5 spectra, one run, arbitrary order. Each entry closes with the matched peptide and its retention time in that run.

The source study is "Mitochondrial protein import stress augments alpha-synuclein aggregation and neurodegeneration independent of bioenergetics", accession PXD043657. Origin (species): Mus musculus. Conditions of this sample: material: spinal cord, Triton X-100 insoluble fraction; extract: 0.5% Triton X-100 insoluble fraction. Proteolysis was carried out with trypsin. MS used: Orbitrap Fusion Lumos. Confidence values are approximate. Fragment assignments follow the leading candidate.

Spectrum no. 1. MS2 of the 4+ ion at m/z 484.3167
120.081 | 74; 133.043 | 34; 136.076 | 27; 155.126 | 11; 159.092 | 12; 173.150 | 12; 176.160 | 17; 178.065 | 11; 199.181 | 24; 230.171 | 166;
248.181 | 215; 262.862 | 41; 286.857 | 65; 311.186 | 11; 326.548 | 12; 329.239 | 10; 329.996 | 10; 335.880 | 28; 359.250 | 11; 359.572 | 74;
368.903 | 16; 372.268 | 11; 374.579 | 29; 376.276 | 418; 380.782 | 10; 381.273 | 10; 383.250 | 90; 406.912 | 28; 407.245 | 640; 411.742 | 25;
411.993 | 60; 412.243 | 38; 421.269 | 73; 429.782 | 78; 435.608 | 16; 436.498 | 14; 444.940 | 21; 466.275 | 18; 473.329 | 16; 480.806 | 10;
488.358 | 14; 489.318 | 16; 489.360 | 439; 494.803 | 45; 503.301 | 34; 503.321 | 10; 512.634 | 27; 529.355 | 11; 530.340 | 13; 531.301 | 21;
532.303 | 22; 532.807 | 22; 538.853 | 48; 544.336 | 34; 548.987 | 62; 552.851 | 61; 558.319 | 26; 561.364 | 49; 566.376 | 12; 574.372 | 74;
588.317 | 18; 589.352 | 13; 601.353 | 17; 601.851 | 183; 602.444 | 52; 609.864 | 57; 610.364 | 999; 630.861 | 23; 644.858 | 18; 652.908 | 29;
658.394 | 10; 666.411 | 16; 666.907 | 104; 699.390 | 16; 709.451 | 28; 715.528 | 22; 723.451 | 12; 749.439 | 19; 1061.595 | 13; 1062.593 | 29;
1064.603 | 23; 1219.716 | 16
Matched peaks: 376.28 = y1; 489.36 = y2; 602.44 = y3; 715.53 = y4; 538.85 = y7^2; 372.27 = b2^2; 429.78 = b3^2; 286.86 = b3^3; 503.32 = b4^2; 335.88 = b4^3; 552.85 = b5^2; 368.90 = b5^3; 1219.72 = b6; 610.36 = b6^2; 407.25 = b6^3; 666.91 = b7^2; 444.94 = b7^3; 723.45 = b8^2; 359.25 = y1-17; 530.34 = y7-17^2; 421.27 = b3-17^2; 494.80 = b4-17^2; 544.34 = b5-17^2; 601.35 = b6-18^2; 601.85 = b6-17^2; 658.39 = b7-17^2; 120.08 = imm F; 230.17 = tag ion
Sequences that fit:
1) (tmt)-K(tmt)RDFVDLIIK(tmt): 99%
tR = 91.4 min

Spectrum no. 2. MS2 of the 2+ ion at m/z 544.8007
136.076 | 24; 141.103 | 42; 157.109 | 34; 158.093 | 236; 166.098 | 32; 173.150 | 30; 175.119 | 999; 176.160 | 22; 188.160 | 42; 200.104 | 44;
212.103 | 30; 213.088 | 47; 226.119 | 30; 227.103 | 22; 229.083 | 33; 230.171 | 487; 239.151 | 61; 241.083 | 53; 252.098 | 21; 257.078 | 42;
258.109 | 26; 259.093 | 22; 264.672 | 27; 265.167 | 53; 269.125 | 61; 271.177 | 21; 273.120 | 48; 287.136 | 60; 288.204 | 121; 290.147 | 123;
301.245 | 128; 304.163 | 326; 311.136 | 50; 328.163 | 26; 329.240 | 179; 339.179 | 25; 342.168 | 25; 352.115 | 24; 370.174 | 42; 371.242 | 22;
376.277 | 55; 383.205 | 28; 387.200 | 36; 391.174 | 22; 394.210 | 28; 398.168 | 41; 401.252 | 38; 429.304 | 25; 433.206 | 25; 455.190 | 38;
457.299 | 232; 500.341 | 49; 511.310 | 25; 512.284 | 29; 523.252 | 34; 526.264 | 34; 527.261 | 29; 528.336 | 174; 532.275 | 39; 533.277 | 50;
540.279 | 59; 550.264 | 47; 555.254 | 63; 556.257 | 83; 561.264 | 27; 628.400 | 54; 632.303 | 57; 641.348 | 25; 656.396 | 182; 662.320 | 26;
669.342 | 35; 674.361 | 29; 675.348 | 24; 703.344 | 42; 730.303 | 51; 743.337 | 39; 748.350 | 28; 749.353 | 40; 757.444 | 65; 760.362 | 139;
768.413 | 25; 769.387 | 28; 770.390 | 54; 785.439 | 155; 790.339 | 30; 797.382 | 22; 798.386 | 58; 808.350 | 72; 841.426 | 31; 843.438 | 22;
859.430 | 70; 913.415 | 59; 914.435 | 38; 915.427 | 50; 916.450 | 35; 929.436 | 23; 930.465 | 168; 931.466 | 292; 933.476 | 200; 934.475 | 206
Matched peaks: 175.12 = y1; 304.16 = y2; 433.21 = y3; 561.26 = y4; 632.30 = y5; 760.36 = y6; 329.24 = b1; 457.30 = b2; 528.34 = b3; 656.40 = b4; 785.44 = b5; 157.11 = y1-18; 158.09 = y1-17; 287.14 = y2-17; 743.34 = y6-17; 511.31 = b3-17; 768.41 = b5-17; 301.25 = a1; 429.30 = a2; 500.34 = a3; 628.40 = a4; 757.44 = a5; 200.10 = internal QA; 241.08 = internal EE-18; 258.11 = internal QE; 259.09 = internal EE; 328.16 = internal QAQ; 230.17 = tag ion
Sequences that fit:
1) (tmt)-VQAQEER: 99%
tR = 16.4 min

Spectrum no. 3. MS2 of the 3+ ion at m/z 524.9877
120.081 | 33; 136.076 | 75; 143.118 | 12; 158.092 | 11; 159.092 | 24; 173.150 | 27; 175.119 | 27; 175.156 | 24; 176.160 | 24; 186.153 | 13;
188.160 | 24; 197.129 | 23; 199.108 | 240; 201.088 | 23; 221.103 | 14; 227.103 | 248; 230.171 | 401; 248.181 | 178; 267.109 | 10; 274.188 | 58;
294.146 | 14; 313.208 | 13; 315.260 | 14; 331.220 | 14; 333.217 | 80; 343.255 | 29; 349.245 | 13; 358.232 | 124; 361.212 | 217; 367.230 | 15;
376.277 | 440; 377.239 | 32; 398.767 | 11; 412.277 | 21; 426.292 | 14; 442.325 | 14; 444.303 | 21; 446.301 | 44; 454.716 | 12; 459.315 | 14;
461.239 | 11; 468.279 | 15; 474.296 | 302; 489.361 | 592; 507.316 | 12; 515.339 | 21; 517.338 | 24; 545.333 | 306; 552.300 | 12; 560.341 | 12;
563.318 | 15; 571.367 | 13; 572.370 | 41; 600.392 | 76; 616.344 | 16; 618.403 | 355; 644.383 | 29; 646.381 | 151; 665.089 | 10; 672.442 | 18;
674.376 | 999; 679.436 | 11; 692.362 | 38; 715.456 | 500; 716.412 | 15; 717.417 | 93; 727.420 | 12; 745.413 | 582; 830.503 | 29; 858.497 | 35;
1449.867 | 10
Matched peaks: 376.28 = y1; 489.36 = y2; 618.40 = y3; 715.46 = y4; 358.23 = y4^2; 361.21 = b1; 474.30 = b2; 545.33 = b3; 674.38 = b4; 745.41 = b5; 858.50 = b6; 600.39 = y3-18; 333.22 = a1; 446.30 = a2; 517.34 = a3; 646.38 = a4; 717.42 = a5; 830.50 = a6; 199.11 = internal PE-28; 201.09 = internal AE; 227.10 = internal PE; 230.17 = tag ion
Sequences that fit:
1) (tmt)-MIAEAIPELK(tmt): 99%
tR = 106.6 min

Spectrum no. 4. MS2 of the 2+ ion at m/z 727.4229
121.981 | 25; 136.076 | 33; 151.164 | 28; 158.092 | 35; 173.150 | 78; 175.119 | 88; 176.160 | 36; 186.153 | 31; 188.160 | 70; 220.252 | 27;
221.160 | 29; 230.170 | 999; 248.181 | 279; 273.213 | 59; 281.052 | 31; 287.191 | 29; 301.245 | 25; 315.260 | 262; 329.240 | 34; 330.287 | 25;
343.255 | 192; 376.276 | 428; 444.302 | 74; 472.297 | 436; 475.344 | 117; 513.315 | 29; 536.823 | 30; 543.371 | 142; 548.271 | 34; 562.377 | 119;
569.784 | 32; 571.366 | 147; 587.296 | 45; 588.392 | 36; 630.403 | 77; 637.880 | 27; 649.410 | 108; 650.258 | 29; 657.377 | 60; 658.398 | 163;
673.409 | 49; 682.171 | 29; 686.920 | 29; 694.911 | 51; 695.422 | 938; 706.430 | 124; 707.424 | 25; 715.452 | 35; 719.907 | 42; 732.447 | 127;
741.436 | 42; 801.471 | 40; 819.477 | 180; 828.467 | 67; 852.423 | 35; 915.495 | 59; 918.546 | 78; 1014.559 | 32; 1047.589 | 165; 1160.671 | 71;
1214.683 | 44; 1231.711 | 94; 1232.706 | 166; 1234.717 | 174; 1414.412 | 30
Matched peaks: 376.28 = y1; 475.34 = y2; 562.38 = y3; 649.41 = y4; 343.26 = b1; 472.30 = b2; 571.37 = b3; 658.40 = b4; 732.45 = y5-64; 819.48 = y6-64; 918.55 = y7-64; 1047.59 = y8-64; 741.44 = b5-64; 828.47 = b6-64; 915.50 = b7-64; 315.26 = a1; 444.30 = a2; 543.37 = a3; 630.40 = a4; 695.42 = parent-64^2; 230.17 = tag ion
Sequences that fit:
1) (tmt)-IEVSM(ox)SSVK(tmt): 99%
tR = 71.4 min

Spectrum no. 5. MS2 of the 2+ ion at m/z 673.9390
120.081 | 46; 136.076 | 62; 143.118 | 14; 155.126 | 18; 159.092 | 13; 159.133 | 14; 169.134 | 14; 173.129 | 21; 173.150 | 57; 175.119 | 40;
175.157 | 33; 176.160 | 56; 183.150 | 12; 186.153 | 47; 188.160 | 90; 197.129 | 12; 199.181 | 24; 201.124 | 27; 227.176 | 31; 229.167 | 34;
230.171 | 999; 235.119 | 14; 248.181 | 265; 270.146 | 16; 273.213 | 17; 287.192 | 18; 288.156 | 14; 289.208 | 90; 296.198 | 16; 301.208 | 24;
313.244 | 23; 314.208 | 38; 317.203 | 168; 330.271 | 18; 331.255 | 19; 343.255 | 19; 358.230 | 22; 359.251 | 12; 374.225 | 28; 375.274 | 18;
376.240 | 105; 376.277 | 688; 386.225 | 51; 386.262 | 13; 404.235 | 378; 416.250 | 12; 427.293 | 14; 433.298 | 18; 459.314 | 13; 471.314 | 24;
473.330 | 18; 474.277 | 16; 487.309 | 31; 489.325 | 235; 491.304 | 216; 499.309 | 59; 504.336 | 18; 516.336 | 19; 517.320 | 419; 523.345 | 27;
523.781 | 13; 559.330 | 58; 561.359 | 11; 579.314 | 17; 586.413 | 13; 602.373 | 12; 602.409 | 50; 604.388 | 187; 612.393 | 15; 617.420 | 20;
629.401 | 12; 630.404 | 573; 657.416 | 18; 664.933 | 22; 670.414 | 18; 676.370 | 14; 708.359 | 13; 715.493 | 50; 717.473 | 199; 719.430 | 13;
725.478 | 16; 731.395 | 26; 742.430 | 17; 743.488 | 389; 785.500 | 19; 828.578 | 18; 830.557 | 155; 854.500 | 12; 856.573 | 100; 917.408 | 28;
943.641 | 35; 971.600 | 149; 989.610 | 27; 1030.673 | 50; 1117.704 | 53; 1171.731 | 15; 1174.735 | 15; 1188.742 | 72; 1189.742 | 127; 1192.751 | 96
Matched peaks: 376.28 = y1; 491.30 = y2; 604.39 = y3; 717.47 = y4; 830.56 = y5; 943.64 = y6; 1030.67 = y7; 317.20 = b1; 404.24 = b2; 517.32 = b3; 630.40 = b4; 743.49 = b5; 856.57 = b6; 971.60 = b7; 359.25 = y1-17; 474.28 = y2-17; 386.23 = b2-18; 499.31 = b3-18; 612.39 = b4-18; 725.48 = b5-18; 289.21 = a1; 376.24 = a2; 489.33 = a3; 602.41 = a4; 715.49 = a5; 828.58 = a6; 664.93 = parent-18^2; 173.13 = internal SI-28; 199.18 = internal IL-28; 201.12 = internal SI; 227.18 = internal IL; 296.20 = internal SIL-18; 314.21 = internal SIL; 427.29 = internal SILL; 230.17 = tag ion
Sequences that fit:
1) (tmt)-SSILLIDK(tmt): 99%
tR = 98.1 min